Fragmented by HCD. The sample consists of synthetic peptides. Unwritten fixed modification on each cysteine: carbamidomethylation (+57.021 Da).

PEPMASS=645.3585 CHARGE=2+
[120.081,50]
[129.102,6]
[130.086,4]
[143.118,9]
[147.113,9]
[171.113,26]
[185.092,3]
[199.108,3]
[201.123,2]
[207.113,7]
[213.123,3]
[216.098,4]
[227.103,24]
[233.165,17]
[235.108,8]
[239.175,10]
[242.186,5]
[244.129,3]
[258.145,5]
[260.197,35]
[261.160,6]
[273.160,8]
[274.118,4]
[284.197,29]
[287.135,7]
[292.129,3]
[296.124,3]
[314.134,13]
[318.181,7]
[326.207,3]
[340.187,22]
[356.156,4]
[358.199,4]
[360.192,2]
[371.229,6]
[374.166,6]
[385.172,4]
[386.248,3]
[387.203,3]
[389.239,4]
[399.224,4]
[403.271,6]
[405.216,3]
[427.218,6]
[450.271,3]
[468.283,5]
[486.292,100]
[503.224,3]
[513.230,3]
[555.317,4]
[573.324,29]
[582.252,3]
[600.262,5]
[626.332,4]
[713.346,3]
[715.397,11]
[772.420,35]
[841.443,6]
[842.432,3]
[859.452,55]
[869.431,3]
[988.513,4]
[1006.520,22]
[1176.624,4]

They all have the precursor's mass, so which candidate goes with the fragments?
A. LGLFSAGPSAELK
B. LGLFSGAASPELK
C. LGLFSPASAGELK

B

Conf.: almost certain
Identified fragments: 147.113 = y(1); 260.197 = y(2); 389.239 = y(3); 486.292 = y(4); 573.324 = y(5); 715.397 = y(7); 358.199 = y(7)^2; 772.420 = y(8); 859.452 = y(9); 1006.520 = y(10); 1176.624 = y(12); 171.113 = b(2); 284.197 = b(3); 129.102 = y(1)-18; 130.086 = y(1)-17; 242.186 = y(2)-18; 371.229 = y(3)-18; 468.283 = y(4)-18; 555.317 = y(5)-18; 841.443 = y(9)-18; 842.432 = y(9)-17; 988.513 = y(10)-18; 143.118 = a(2); 185.092 = SP internal; 199.108 = PE-28 internal; 207.113 = FS-28 internal; 216.098 = SGA internal; 227.103 = PE internal; 233.165 = LF-28 internal; 235.108 = FS internal; 261.160 = LF internal; 274.118 = FSG-18 internal; 287.135 = SGAA internal; 292.129 = FSG internal; 296.124 = SPE-18 internal; 314.134 = SPE internal; 318.181 = GLF internal; 340.187 = PEL internal; 385.172 = ASPE internal; 405.216 = GLFS internal; 427.218 = SPEL internal; 120.081 = Imm-F